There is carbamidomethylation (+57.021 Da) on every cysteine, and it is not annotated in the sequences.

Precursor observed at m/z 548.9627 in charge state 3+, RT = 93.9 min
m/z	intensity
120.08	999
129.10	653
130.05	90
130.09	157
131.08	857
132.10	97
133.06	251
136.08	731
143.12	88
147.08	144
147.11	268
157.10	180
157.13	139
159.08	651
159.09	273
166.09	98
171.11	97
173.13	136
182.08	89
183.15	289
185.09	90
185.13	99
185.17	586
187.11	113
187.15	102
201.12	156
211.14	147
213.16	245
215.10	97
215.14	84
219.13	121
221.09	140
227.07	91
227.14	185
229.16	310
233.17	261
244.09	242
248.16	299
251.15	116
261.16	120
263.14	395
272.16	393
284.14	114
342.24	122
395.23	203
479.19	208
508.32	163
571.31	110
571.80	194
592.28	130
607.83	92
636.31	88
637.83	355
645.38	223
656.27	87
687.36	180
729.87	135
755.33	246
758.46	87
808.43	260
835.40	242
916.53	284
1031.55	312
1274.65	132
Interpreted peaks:
- y1+, 147.11
- y2+, 248.16
- y3+, 395.23
- y4+, 508.32
- y5+, 645.38
- y6+, 758.46
- y8+, 916.53
- y9+, 1031.55
- y11+, 1274.65
- y11++, 637.83
- y12++, 687.36
- b2+, 159.08
- b3+, 272.16
- y1-H2O+, 129.10
- y1-NH3+, 130.09
- y10-H2O++, 571.31
- y10-NH3++, 571.80
- a2+, 131.08
- internal AL-CO, 157.13
- internal AL, 185.13
- internal LV-CO, 185.17
- internal VD-CO, 187.11
- internal TL-CO, 187.15
- internal LV, 213.16
- internal VD, 215.10
- internal TL, 215.14
- internal LF-CO, 233.17
- internal DQ, 244.09
- internal LH, 251.15
- internal LF, 261.16
- imm(F), 120.08
Candidates, best first:
#1 SALVDQDGTLHLFTK, probability 0.99
Calculated mass: 1643.8519 Da
Precursor mass error: +8.7 ppm
Bonds covered: 11 of 14
Measured neutral mass: 1643.866 Da

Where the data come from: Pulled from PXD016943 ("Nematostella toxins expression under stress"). The sample was prepared from Nematostella vectensis. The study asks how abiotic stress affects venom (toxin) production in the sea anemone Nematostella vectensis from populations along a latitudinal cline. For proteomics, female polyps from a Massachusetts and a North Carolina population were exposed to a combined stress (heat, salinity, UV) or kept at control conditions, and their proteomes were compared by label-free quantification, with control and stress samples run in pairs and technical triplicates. Conditions of this sample: material: whole polyps (3 females pooled); strain: North Carolina population; treatment: control (20 °C, normal conditions). Peptides were generated by digestion with trypsin. Instrument: Q Exactive (fragmentation by HCD).